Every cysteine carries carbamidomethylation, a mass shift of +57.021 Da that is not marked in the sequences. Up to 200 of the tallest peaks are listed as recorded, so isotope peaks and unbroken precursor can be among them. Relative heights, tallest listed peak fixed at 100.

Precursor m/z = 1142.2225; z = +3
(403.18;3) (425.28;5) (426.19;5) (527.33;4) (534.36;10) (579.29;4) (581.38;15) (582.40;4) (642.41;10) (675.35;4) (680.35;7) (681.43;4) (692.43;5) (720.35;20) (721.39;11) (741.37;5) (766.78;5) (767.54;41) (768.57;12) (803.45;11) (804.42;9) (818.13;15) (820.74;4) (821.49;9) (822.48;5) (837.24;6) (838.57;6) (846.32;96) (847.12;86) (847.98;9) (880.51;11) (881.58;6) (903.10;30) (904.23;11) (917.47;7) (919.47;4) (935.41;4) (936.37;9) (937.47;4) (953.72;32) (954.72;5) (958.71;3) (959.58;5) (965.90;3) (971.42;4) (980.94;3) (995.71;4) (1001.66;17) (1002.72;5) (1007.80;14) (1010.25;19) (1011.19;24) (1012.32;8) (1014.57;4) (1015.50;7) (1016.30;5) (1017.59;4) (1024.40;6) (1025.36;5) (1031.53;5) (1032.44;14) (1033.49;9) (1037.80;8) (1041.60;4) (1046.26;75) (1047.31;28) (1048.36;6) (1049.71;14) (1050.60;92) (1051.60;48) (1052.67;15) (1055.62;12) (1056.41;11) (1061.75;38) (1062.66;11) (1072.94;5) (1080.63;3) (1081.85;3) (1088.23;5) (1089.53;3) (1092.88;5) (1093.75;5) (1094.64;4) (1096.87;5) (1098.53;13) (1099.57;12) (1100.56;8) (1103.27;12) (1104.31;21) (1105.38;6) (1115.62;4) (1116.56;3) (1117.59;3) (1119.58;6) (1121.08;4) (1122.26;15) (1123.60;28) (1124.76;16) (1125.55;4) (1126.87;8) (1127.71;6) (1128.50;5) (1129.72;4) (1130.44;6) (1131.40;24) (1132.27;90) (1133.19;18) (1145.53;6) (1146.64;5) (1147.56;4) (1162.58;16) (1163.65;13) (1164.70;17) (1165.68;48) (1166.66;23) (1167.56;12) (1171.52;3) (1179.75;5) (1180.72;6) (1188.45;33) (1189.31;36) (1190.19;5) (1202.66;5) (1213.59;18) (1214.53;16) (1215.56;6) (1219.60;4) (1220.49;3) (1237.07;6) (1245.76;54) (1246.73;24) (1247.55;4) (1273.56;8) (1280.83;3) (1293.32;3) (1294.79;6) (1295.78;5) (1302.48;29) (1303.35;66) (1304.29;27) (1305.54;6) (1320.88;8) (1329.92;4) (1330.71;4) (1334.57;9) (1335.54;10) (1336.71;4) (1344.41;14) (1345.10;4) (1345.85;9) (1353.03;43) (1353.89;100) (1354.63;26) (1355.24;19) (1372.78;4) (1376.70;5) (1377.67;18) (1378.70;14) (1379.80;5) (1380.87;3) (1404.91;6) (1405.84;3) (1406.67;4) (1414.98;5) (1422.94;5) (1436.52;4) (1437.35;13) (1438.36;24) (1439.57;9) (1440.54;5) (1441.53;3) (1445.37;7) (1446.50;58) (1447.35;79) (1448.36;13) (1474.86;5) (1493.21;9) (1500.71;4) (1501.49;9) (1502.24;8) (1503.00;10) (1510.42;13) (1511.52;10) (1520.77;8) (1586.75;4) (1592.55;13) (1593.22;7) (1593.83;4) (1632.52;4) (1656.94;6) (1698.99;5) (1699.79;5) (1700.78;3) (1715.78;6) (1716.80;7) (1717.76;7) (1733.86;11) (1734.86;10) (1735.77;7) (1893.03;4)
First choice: LEYQWTNNIGDANTIGTRPDN(+0.98)GLLSVGVSYR (prob. 0.90)
Chemical formula: C149H230N42O51 | Mass error: -7.0 ppm | Intensity explained: 40% | Cleavages seen: 22 of 30 | Measured neutral mass: 3423.646 Da | Order not fixed by the main ion series: L1-E2, N8-I9, A12-N13, T17-R18, G22-L23, G27-V28, S29-R31
Fragment annotation:
- y3, 425.28
- b4, 534.36
- y5, 581.38
- y5 iso1, 582.40
- y6, 680.35
- y6 iso1, 681.43
- b5, 720.35
- b5 iso1, 721.39
- y7, 767.54
- y7 iso1, 768.57
- b6-H2O, 803.45
- y15^2, 818.13
- b6, 821.49
- b6 iso1, 822.48
- y16^2, 846.32
- y8, 880.51
- y8 iso1, 881.58
- y17^2, 903.10
- b7-H2O, 917.47
- b7, 935.41
- y18^2, 953.72
- b8-H2O, 1031.53
- y20^2, 1046.26
- y10, 1050.60
- y10 iso1, 1051.60
- y29^3, 1061.75
- y22^2, 1132.27
- b9, 1162.58
- b9 iso1, 1163.65
- y11, 1165.68
- y11 iso1, 1166.66
- b21^2 or y23^2, 1188.45
- b10, 1219.60
- b10 iso1, 1220.49
- y24^2, 1245.76
- y12, 1280.83
- b24-H2O^2, 1320.88
- b11, 1334.57
- y26^2, 1353.03
- y13, 1377.67
- y13 iso1, 1378.70
- y27^2, 1446.50
- y28^2, 1510.42
- b15, 1733.86
- b15 iso1, 1734.86

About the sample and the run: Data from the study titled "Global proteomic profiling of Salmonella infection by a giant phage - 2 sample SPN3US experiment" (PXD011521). Digestion was done with trypsin. The instrument was LTQ Orbitrap Velos. The fragment scans are low resolution (about ±0.5 m/z).